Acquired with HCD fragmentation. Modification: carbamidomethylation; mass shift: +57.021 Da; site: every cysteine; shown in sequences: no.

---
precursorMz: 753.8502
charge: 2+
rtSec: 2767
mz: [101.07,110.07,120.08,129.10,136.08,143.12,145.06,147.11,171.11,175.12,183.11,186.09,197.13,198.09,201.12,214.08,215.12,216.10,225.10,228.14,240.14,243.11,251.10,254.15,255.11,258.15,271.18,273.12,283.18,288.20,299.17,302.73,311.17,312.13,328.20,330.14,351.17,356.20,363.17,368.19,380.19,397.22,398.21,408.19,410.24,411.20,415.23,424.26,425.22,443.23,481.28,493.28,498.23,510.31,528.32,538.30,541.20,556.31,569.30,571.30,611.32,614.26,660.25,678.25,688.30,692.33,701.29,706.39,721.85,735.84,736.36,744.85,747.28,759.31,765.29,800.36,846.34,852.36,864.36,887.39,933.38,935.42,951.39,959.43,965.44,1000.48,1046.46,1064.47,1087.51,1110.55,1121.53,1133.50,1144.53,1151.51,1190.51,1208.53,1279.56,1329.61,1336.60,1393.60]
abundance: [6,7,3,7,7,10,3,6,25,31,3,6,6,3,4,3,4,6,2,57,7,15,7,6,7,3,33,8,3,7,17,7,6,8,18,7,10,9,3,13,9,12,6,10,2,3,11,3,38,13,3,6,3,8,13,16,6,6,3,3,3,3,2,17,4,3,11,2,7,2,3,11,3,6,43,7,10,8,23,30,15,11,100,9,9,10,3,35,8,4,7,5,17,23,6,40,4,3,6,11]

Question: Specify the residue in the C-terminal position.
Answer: Serine (S).

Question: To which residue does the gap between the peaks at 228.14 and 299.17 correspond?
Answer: For a gap of 71.03, the match is alanine (A), with residue mass 71.04.

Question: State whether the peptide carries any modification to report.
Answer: Yes, this peptide carries oxidation on M14.

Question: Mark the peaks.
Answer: 110.07 is imm(H) | 143.12 is a2+ | 145.06 is internal GS | 171.11 is b2+ | 183.11 is internal SI-H2O | 186.09 is internal GGA | 198.09 is internal AGS-H2O | 201.12 is internal SI | 216.10 is internal AGS | 225.10 is internal SH | 228.14 is b3+ | 240.14 is internal GSI-H2O | 243.11 is internal GGAG | 258.15 is internal GSI | 271.18 is a4+ | 273.12 is internal GAGS | 299.17 is b4+ | 312.13 is internal SHS | 328.20 is a5+ | 356.20 is b5+ | 411.20 is internal SVSH | 415.23 is a6+ | 425.22 is b6-H2O+ | 443.23 is b6+ | 528.32 is a7+ | 538.30 is b7-H2O+ | 541.20 is y6+ | 556.31 is b7+ | 614.26 is y7-CH4SO+ | 660.25 is y7-H2O+ | 678.25 is y7+ | 688.30 is y16-H2O++ | 692.33 is b16-H2O++ | 701.29 is y8-CH4SO+ | 721.85 is parent-CH4SO++ | 744.85 is parent-H2O++ | 747.28 is y8-H2O+ | 765.29 is y8+ | 800.36 is y9-CH4SO+ | 846.34 is y9-H2O+ | 864.36 is y9+ | 887.39 is y10-CH4SO+ | 933.38 is y10-H2O+ | 951.39 is y10+ | 1000.48 is y11-CH4SO+ | 1046.46 is y11-H2O+ | 1064.47 is y11+ | 1087.51 is y12-CH4SO+ | 1110.55 is b13+ | 1133.50 is y12-H2O+ | 1144.53 is y13-CH4SO+ | 1151.51 is y12+ | 1190.51 is y13-H2O+ | 1208.53 is y13+ | 1279.56 is y14+ | 1329.61 is y16-CH4SO+ | 1393.60 is y16+

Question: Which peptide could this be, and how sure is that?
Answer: {"LGGAGSISVSHSGM[Oxidation]GSS": "almost certain, 99%"}

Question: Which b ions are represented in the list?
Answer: b2, b3, b4, b5, b6, b7 and b13.

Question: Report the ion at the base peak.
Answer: Peak m/z 951.39 -> y10+: the last 10 residues (SVSHSGMGSS), charge 1+.

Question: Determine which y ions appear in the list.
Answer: y6, y7, y8, y9, y10, y11, y12, y13, y14 and y16.

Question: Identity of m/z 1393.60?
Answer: The ion y16+ gives the peak at m/z 1393.60; it corresponds to the last 16 residues (GGAGSISVSHSGMGSS), charge 1+.